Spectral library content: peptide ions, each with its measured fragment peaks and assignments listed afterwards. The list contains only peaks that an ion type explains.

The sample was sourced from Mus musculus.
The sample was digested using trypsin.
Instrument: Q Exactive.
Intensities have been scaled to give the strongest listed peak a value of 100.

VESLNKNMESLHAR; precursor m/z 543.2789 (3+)
175.119	3	y1+
201.123	8	a2+
229.118	4	b2+
243.145	3	internal NK
246.156	3	y2+
383.214	8	y3+
496.299	4	y4+
526.250	2	b5-NH3+
534.768	7	y9-NH3++
565.326	4	y5-H2O+
583.334	28	y5+
600.303	7	y10++
691.847	7	b12++
694.359	4	y6-H2O+
700.361	12	y12++
712.374	27	y6+
756.373	12	y13-NH3++
764.882	4	y13++
785.414	2	b7+
825.406	13	y7-H2O+
843.414	56	y7+
939.440	36	y8-H2O+
957.457	100	y8+
1085.540	23	y9+
1182.574	5	y10-NH3+
1199.597	21	y10+
How sure: near certain